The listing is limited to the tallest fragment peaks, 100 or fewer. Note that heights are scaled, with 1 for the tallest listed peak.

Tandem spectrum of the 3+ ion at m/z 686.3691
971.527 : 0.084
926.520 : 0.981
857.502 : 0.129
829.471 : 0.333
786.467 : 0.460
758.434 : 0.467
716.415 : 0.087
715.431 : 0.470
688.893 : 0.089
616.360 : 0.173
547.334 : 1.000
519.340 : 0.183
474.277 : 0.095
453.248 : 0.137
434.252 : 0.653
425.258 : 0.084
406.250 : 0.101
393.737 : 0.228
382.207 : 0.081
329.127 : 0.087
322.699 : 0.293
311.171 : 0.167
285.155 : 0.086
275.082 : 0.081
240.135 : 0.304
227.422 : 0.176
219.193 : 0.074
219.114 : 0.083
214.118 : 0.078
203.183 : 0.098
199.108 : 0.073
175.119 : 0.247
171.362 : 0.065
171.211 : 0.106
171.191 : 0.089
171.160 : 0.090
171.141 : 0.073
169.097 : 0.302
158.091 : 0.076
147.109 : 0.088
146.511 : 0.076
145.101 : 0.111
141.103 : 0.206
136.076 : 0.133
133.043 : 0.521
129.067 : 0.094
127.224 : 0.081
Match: (+304.21)-ELPAAAGGC(+57.02)PAAAAALWR
Estimated confidence: 99%
Molecular formula: C84[13C]7H145N26[15N]O25S
Theoretical neutral mass: 2056.0831 Da
Precursor error: +1.2 ppm
Matched intensity: 76%
Backbone bonds with an ion: 11 of 17
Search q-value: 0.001
Species: Capra hircus
Observed mass: 2056.085 Da
Residues the ladder does not order: P3-A4, G7-C9, L16-W17
Explained peaks:
b2+	547.33
y9+	926.52
b1+	434.25
C(cam) immonium	133.04
b4+	715.43
y7+	758.43
b5+	786.47
y8+	829.47
int(PAA)	240.14
int(PA)	169.10
y1+	175.12
int(PA-CO)	141.10
a2+	519.34
y5+	616.36
int(PAAA)	311.17
int(PAAAAA)	453.25
b6+	857.50
y3+	474.28
int(AG)	129.07
int(C(+57.02)PA)	329.13
int(AAAA)	285.16
int(GGC(+57.02))	275.08
int(PAAAA)	382.21
int(AAA)	214.12
y1-NH3+	158.09

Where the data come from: The sample under study is from Capra hircus. The sample: strain: Anhui white goat; material: ovary; itraq mix: prepubertal and pubertal ovaries. The sample was digested using trypsin. The spectra were recorded on Q Exactive HF.